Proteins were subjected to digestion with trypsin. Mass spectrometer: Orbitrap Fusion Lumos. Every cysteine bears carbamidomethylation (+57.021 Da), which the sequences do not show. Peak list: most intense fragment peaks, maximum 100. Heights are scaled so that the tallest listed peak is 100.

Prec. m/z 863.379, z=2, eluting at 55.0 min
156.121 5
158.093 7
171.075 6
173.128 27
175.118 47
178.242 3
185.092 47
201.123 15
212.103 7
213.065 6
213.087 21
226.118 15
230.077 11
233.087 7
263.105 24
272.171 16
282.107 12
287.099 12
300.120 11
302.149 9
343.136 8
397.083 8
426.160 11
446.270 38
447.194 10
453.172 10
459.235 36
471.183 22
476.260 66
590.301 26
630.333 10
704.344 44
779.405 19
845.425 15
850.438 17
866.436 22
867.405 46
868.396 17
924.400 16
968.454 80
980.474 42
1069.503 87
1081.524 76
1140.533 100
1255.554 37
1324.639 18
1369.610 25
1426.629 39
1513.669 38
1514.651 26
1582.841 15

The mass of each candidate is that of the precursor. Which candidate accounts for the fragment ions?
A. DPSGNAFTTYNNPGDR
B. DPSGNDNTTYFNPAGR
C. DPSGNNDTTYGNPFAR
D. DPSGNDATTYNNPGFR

Choice D (DPSGNDATTYNNPGFR).

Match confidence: almost certain, 99%
Fragment ions:
158.09: y1-NH3+
175.12: y1+
185.09: a2+
212.10: int NP
213.09: b2+
230.08: int ND
282.11: b3-H2O+
287.10: int GND
300.12: b3+
302.15: int PGF
453.17: b5-H2O+
459.24: y4-NH3+
471.18: b5+
476.26: y4+
590.30: y5+
704.34: y6+
867.41: y7+
968.45: y8+
1069.50: y9+
1140.53: y10+
1255.55: y11+
1369.61: y12+
1426.63: y13+
1513.67: y14+
Likely interfering peptide: SLSDDKTNSFADSAIR/2 at m/z 863.92, with b2+ 201.12, y4+ 446.27, y7+ 779.41, y8+ 866.44, y9+ 980.47, y10+ 1081.52, y12+ 1324.64